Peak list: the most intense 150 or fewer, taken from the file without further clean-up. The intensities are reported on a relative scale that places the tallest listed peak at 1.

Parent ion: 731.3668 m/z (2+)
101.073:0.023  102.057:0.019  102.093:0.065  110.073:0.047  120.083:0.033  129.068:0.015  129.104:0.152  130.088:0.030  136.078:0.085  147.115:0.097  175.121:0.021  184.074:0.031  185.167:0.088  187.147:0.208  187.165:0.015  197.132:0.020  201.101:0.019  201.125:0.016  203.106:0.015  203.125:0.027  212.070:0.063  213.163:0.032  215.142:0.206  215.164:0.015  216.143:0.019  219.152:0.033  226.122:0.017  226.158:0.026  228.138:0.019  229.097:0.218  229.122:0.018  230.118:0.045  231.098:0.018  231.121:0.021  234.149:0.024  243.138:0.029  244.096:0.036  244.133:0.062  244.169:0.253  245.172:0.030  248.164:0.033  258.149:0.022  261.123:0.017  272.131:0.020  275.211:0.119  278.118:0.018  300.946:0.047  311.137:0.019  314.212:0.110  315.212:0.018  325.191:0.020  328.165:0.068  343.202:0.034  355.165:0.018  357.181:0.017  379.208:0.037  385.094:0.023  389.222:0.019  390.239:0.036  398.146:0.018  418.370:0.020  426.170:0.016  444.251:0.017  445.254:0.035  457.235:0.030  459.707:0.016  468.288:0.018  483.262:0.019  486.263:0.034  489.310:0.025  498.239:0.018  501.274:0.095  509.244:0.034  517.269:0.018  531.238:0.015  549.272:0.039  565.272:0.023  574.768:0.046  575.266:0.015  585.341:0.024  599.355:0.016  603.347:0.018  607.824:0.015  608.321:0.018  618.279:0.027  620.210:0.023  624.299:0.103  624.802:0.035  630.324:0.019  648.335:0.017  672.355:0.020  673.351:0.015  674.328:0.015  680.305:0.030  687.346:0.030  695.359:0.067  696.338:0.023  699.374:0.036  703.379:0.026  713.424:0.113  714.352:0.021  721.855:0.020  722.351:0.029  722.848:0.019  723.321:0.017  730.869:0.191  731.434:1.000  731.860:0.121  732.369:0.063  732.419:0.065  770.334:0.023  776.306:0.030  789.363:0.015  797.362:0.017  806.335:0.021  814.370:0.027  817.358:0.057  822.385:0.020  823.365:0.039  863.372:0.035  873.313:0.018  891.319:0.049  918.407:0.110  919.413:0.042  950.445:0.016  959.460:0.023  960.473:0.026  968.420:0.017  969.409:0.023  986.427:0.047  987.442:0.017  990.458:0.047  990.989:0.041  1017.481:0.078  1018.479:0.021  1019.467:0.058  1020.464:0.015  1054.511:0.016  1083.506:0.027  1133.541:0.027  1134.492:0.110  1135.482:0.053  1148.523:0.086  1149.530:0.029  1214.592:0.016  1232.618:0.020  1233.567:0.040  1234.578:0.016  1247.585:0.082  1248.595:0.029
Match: TIVMVTHDADMTK
P(correct): 99%
Elemental formula: C61H104N16O21S2
Bonds covered: 10 of 12
Measured neutral mass: 1460.719 Da
Order not fixed by the main ion series: T1-I2, A9-D10
Peak identities: 110.073 immonium H; 129.104 y1-H2O; 130.088 y1-NH3; 147.115 y1; 187.147 a2; 197.132 b2-H2O; 215.142 b2; 216.143 b2 isotope; 248.164 y2; 314.212 b3; 379.208 y3; 445.254 b4; 459.707 y8++; 509.244 y9++; 565.272 y5; 574.768 y10++; 575.266 y10++ isotope; 624.299 y11++; 624.802 y11++ isotope; 680.305 y6; 817.358 y7; 918.407 y8; 919.413 y8 isotope; 1017.481 y9; 1018.479 y9 isotope; 1148.523 y10; 1149.530 y10 isotope; 1247.585 y11; 1248.595 y11 isotope

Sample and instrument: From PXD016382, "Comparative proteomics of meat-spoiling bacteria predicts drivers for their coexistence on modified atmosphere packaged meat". Proteolytic enzyme: trypsin. Fragment spectra were generated by HCD and measured on Q Exactive HF-X.